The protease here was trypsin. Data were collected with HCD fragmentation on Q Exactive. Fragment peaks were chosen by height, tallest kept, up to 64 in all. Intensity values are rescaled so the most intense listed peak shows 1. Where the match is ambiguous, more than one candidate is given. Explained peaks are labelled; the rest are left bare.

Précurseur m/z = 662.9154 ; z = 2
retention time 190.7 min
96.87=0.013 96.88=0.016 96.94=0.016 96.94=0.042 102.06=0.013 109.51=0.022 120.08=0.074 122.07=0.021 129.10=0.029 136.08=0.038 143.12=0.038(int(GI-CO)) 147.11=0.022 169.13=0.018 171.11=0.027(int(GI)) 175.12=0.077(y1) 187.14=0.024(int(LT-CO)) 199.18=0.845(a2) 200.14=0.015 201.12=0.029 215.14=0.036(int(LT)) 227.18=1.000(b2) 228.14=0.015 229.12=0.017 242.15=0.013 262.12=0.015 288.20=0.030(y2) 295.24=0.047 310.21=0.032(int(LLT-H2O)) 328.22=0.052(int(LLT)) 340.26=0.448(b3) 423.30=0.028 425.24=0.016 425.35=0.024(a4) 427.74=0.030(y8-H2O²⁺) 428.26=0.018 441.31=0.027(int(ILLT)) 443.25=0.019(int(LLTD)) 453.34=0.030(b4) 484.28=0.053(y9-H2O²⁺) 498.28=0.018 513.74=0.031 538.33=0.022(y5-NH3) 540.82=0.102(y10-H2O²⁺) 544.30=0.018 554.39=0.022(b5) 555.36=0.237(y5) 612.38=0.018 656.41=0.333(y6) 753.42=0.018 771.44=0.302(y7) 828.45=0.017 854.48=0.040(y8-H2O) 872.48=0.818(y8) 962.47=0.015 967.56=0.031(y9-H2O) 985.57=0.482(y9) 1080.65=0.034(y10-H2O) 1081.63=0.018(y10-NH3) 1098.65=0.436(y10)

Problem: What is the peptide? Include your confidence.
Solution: LILLTDTPGILR 99%

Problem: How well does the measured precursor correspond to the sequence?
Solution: With a calculated m/z of 662.9136, the error comes to +2.8 ppm.

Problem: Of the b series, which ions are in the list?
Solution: b2, b3, b4 and b5.

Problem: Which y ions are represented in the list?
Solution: y1, y2, y5, y6, y7, y8, y9 and y10.